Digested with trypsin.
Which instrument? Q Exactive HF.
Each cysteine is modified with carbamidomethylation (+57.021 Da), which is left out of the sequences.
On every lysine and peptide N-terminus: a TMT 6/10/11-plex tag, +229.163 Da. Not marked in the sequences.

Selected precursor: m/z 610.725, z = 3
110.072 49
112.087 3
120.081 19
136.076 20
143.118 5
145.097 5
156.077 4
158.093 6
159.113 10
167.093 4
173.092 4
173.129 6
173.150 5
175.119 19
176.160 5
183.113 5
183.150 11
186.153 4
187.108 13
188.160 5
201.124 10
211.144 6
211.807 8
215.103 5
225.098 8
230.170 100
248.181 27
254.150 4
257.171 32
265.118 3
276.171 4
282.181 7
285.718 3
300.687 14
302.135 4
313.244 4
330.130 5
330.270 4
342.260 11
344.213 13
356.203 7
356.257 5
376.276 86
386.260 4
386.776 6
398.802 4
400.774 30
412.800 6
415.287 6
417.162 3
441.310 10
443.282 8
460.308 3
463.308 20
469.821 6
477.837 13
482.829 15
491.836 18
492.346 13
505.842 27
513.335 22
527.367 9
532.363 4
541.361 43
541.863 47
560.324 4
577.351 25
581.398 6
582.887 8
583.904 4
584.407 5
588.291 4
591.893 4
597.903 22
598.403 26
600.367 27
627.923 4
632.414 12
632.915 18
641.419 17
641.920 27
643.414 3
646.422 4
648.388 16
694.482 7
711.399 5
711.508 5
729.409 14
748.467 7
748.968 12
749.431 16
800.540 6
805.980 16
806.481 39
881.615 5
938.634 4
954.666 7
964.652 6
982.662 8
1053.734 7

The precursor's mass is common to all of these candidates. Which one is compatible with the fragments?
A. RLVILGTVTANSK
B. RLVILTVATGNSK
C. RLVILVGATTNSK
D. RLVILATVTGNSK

A
For the b and y ions, the match counts are 13 for A, 7 for B, 7 for C and 7 for D.

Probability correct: 99%
Ion assignments: 112.087 = immonium R-NH3 | 230.170 = cleaved tag | 356.257 = b4++ | 376.276 = y1 | 412.800 = b5++ | 441.310 = b6++ | 463.308 = y2 | 482.829 = b7-H2O++ | 491.836 = b7++ | 532.363 = b8-H2O++ | 577.351 = y3 | 581.398 = b3-NH3 | 582.887 = b9-H2O++ | 591.893 = b9++ | 648.388 = y4 | 694.482 = b4-NH3 | 711.508 = b4 | 749.431 = y5 | 881.615 = b6 | 954.666 = a7 | 964.652 = b7-H2O | 982.662 = b7